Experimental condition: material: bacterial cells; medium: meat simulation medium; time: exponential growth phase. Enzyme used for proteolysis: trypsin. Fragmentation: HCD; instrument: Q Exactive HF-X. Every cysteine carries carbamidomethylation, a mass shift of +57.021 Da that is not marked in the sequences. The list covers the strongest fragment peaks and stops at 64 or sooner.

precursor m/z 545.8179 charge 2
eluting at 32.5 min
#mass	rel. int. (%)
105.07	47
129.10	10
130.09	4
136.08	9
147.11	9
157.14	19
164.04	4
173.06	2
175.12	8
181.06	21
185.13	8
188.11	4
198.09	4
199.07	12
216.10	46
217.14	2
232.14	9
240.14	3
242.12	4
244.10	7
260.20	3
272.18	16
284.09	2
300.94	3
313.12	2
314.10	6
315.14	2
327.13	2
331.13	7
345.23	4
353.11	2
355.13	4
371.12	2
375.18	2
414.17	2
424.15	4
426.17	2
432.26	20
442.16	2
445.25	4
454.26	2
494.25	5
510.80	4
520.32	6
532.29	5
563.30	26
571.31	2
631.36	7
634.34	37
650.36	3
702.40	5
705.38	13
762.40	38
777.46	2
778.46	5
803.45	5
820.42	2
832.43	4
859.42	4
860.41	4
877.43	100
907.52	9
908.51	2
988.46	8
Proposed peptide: AIEKEPYLK
Probability correct: 45%
Other candidates: ALEKEPYLK (45%)
I/L variants: identical fragment masses.
Neutral mass: 1089.621 Da
Peak assignments (top candidate): 129.10 y1-H2O | 130.09 y1-NH3 | 136.08 imm(Y) | 147.11 y1 | 157.14 a2 | 185.13 b2 | 260.20 y2 | 520.32 y4 | 571.31 b5 | 631.36 y5-H2O | 650.36 b6-H2O | 777.46 y6
Further peaks fit a co-eluting peptide: SQNGAAMSIGR (2+, m/z 546.28): 175.12 y1 | 216.10 b2 | 232.14 y2 | 345.23 y3 | 432.26 y4 | 563.30 y5 | 634.34 y6 | 705.38 y7 | 762.40 y8 | 860.41 b9